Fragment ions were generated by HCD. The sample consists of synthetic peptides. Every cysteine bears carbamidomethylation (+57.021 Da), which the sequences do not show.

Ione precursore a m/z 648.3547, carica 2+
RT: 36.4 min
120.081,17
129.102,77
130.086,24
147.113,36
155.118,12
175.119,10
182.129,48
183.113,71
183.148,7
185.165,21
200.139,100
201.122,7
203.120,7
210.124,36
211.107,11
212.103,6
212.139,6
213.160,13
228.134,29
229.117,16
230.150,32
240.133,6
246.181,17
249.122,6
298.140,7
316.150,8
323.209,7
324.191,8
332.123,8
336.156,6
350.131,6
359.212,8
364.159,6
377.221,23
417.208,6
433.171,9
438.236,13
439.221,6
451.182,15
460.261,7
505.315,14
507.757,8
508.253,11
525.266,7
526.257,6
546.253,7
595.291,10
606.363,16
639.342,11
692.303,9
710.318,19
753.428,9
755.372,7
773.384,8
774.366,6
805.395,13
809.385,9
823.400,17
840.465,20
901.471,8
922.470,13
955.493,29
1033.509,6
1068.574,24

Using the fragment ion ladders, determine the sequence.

Given a precursor m/z of 648.3547 and a charge of 2+, the neutral mass equals 1294.695 Da.

The y series goes from the C-terminus, and its starting value is water plus a proton (19.018):
y1 147.113: +128.095 = K
y2 246.181: +99.068 = V
y3 377.221: +131.040 = M
y4 505.315: +128.094 = K
y5 606.363: +101.048 = T
y6 753.428: +147.065 = F
y7 840.465: +87.037 = S
y8 955.493: +115.028 = D
y9 1068.574: +113.081 = L/I
Remainder from the last y ion to MH+: 227.13 = a gap that could be A + R, or L/I + N, or Q + V

Putting the steps together: (227.13 Da)LDSFTKMVK. This is not a full sequence. L = Leu or Ile.

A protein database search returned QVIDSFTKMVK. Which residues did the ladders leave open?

QV accounts for the 227.13 gap (calc. 227.127).
Peptide mass: 1294.696 Da (calculated).

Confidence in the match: secure
Annotated peaks:
200.14: a2+
129.10: y1-H2O+
210.12: b2-H2O+
147.11: y1+
230.15: internal TK
955.49: y8+
228.13: b2+
1068.57: y9+
130.09: y1-NH3+
377.22: y3+
185.17: internal VI-CO
840.47: y7+
246.18: y2+
120.08: immonium F
606.36: y5+
229.12: internal ID
451.18: internal DSFT
505.32: y4+
213.16: internal VI
438.24: b4-H2O+
211.11: b2-NH3+
753.43: y6+
773.38: b7-H2O+
332.12: internal DSF-H2O
324.19: b3-NH3+
316.15: internal IDS
359.21: y3-H2O+
901.47: b8-H2O+
525.27: b5-H2O+
298.14: internal IDS-H2O
201.12: internal ID-CO
460.26: internal TKMV
323.21: b3-H2O+
249.12: internal FT
439.22: b4-NH3+
774.37: b7-NH3+
350.13: internal DSF
336.16: internal SFT
1033.51: b9-NH3+
212.14: internal TK-H2O